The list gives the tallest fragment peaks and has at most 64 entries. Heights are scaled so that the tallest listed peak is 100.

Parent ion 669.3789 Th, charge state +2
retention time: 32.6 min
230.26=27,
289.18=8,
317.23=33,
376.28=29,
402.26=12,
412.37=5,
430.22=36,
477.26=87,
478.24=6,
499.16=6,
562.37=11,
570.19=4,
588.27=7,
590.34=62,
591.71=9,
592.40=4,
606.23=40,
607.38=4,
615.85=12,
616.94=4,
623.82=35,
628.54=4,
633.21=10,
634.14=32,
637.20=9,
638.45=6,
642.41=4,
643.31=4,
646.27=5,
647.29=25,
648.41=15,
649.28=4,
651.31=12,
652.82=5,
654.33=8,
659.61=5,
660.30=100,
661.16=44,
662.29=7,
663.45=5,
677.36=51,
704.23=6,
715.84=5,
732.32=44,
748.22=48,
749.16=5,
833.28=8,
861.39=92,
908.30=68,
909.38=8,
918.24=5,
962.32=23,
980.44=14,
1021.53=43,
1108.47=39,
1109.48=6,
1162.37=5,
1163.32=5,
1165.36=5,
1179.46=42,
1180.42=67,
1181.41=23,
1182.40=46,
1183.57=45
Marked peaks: 376.28 is y1, 477.26 is y2, 606.23 is y3, 677.36 is y4, 748.22 is y5, 908.30 is y6, 1021.53 is y7, 317.23 is b1, 430.22 is b2, 590.34 is b3, 732.32 is b5, 861.39 is b6, 962.32 is b7, 588.27 is y3-H2O, 412.37 is b2-H2O, 289.18 is a1, 402.26 is a2, 562.37 is a3, 633.21 is a4, 660.30 is precursor-H2O++, 478.24 is y2 M+1, 607.38 is y3 M+1, 749.16 is y5 M+1, 909.38 is y6 M+1
Proposed sequence: (+229.16)-SLC(+57.02)AAETK(+229.16), very strong, 99%
Modifications: a TMT 6/10/11-plex tag on the N-terminus, carbamidomethylation on C3 and a TMT 6/10/11-plex tag on K8
Theoretical neutral mass: 1336.7426 Da
Bonds covered: 7 of 7
Source protein: Protein NDNF (Ndnf, Q8C119)
Location: 223-230
Organism: Mus musculus

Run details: The biological source of the sample is Mus musculus. Enzyme used for proteolysis: trypsin. Fragmented by CID. Fragment m/z values are accurate only to about 0.5.